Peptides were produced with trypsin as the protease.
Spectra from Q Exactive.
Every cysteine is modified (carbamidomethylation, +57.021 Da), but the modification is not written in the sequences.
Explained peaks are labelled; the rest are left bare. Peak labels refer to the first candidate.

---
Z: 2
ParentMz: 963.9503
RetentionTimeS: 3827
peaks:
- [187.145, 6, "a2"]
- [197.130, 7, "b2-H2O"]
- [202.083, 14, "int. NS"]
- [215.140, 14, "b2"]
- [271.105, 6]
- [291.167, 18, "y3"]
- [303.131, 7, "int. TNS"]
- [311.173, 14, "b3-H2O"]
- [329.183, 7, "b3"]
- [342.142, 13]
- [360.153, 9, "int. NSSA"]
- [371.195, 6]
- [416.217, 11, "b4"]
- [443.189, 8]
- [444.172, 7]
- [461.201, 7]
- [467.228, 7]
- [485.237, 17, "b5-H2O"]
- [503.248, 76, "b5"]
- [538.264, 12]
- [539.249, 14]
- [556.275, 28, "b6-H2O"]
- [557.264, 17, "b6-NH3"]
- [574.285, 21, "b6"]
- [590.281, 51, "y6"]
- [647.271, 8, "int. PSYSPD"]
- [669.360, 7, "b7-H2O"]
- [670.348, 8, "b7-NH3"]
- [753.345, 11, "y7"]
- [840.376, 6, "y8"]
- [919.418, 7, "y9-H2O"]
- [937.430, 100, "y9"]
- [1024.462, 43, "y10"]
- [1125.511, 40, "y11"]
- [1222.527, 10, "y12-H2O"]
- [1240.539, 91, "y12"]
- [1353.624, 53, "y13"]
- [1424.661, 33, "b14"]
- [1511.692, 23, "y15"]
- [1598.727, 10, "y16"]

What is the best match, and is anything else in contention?
  LTNSSAIDTSPSYSPDGSK - 99%

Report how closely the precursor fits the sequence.
Error +0.3 ppm vs. calculated m/z 963.9500.